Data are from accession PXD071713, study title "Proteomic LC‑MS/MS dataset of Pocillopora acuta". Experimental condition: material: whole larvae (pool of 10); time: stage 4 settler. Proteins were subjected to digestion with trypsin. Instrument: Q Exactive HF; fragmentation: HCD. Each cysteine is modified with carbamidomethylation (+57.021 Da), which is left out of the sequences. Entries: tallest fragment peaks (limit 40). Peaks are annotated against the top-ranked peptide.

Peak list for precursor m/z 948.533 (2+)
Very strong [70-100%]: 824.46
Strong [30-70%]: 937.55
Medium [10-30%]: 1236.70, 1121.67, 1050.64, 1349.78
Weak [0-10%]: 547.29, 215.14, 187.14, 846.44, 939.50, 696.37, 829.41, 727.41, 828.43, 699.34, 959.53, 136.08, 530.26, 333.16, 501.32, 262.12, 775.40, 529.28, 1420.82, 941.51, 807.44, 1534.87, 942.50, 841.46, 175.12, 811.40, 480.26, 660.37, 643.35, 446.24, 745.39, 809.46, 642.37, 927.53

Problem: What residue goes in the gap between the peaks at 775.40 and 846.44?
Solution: They sit 71.04 apart, and that matches alanine (A) (residue mass 71.04).

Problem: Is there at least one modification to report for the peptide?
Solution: No, none to report.

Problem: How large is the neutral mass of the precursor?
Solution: 1895.051 Da, which is the difference m/z − 1.00728 multiplied by 2.

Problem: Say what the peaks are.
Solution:
y_7 824.46
y_8 937.55
y_11 1236.70
y_10 1121.67
y_9 1050.64
y_12 1349.78
b_5 547.29
b_2 215.14
a_2 187.14
b_8 846.44
b_8-NH3 829.41
y_6 727.41
b_8-H2O 828.43
b_9 959.53
b_5-NH3 530.26
FNA internal 333.16
y_4 501.32
FN internal 262.12
b_7 775.40
b_5-H2O 529.28
y_13 1420.82
b_9-H2O 941.51
y_7-NH3 807.44
y_14 1534.87
b_9-NH3 942.50
y_15²⁺ 841.46
PPER internal 480.26
b_6 660.37
b_6-NH3 643.35
LFNA internal 446.24
b_6-H2O 642.37

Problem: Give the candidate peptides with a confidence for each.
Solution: TLFNALDAILPPERPTK
Conf.: high, 99%

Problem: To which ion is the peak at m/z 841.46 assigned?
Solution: The annotation at m/z 841.46 is y_15²⁺, which stands for the last 15 residues (FNALDAILPPERPTK), charge 2+.